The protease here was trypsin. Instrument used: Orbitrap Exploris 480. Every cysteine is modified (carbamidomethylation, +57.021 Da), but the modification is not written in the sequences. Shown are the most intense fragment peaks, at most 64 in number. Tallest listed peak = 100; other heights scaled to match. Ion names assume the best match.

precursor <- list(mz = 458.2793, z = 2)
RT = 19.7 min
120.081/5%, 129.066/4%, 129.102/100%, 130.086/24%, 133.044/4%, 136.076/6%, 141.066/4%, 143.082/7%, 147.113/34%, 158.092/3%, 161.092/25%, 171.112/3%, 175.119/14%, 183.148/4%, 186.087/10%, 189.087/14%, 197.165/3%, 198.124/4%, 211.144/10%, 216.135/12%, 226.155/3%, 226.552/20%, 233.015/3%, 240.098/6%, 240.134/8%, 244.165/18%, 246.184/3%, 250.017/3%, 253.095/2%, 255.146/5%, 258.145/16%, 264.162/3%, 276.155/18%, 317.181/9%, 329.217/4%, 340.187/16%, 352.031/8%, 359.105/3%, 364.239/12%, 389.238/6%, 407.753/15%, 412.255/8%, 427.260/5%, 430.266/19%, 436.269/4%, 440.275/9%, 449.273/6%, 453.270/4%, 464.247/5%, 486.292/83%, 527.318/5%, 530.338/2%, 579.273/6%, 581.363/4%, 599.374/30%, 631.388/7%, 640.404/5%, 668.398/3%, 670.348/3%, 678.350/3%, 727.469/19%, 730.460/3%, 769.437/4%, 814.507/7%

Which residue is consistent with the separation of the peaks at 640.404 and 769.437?
Observed 129.033, residue mass 129.043, matched to glutamate (E).

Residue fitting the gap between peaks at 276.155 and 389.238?
Delta = 113.083; match: leucine or isoleucine (L/I) (residue mass 113.084).

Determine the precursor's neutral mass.
914.544 Da, where the mass equals 2 times (m/z − 1.00728).

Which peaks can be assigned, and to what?
m/z 129.102: y1-H2O+
m/z 130.086: y1-NH3+
m/z 147.113: y1+
m/z 161.092: a2+
m/z 183.148: int(IP-CO)
m/z 189.087: b2+
m/z 198.124: int(SK-H2O)
m/z 211.144: int(IP)
m/z 216.135: int(SK)
m/z 258.145: y2-H2O+
m/z 264.162: b5++
m/z 276.155: y2+
m/z 317.181: b3+
m/z 329.217: int(SKI)
m/z 340.187: int(PLE)
m/z 364.239: y6++
m/z 389.238: y3+
m/z 407.753: y7++
m/z 412.255: b4-H2O+
m/z 430.266: b4+
m/z 449.273: precursor-H2O++
m/z 453.270: int(IPLE)
m/z 486.292: y4+
m/z 527.318: b5+
m/z 581.363: y5-H2O+
m/z 599.374: y5+
m/z 640.404: b6+
m/z 727.469: y6+
m/z 769.437: b7+
m/z 814.507: y7+

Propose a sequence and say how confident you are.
{"TSKIPLEK": "very strong"}

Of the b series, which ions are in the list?
b2, b3, b4, b5, b6 and b7.

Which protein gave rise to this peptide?
ABC transporter substrate-binding protein (CBS1_02065, A0ABX5QQP1), residues 168 to 175.

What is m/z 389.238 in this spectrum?
m/z 389.238 is assigned as y3+, that is, the last 3 residues (LEK), charge 1+.